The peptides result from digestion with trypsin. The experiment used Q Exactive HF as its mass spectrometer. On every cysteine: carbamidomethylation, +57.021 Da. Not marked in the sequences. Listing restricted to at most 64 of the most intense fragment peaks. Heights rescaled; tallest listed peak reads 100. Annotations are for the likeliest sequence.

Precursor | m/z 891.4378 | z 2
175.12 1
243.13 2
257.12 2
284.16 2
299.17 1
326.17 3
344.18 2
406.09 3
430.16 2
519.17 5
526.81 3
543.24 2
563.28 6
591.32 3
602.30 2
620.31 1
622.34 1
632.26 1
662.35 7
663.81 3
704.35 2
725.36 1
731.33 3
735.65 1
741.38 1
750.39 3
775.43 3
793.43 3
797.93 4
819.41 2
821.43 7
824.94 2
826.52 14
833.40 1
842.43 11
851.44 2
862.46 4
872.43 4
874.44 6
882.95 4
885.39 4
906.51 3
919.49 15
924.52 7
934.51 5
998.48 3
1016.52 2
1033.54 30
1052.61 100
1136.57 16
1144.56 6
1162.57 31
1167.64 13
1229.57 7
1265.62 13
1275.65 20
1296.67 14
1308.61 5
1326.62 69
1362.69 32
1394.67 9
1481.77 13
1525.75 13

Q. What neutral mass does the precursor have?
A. The expression (m/z − 1.00728) × 2 evaluates to 1780.861 Da.

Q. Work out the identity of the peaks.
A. {"1362.69": "y13", "1162.57": "y11", "1033.54": "y10", "1275.65": "y12", "919.49": "y9", "1525.75": "y14", "662.35": "y6", "563.28": "y5", "1144.56": "y11-H2O", "862.46": "y8", "775.43": "y7", "602.30": "b6-H2O", "257.12": "b3", "175.12": "y1", "620.31": "b6"}

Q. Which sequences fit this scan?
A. GAQYSLENGSIVSTAER
Estimated probability: 0.99

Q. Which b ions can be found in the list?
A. b3 and b6.